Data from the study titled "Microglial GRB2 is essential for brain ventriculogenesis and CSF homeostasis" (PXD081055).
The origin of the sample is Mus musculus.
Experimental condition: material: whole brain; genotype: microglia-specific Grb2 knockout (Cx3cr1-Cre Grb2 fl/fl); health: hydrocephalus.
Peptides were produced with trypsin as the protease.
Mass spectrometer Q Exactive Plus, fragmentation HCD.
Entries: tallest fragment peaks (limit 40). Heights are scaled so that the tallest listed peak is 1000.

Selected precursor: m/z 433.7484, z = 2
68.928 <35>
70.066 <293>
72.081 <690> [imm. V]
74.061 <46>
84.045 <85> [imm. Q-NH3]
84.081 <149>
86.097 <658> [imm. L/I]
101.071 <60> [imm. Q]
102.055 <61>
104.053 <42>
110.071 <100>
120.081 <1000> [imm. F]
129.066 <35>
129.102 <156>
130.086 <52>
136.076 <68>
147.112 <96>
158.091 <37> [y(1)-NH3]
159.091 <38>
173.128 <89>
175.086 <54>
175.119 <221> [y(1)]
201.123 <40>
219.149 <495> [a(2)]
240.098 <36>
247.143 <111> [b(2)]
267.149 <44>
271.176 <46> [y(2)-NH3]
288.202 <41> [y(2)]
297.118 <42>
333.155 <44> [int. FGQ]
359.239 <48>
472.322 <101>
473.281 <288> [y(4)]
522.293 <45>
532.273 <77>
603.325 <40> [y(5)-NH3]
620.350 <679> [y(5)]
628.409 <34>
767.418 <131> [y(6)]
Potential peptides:
1) VFFGQLR	0.99
Molecular formula: C42H63N11O9 | Theoretical neutral mass: 865.4810 Da | Matched intensity: 72% | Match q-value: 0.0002 | Protein: E3 ubiquitin-protein ligase synoviolin (Syvn1, Q9DBY1) | Protein positions: 64-70 | Neutral mass: 865.482 Da | Residues the ladder does not order: G4-Q5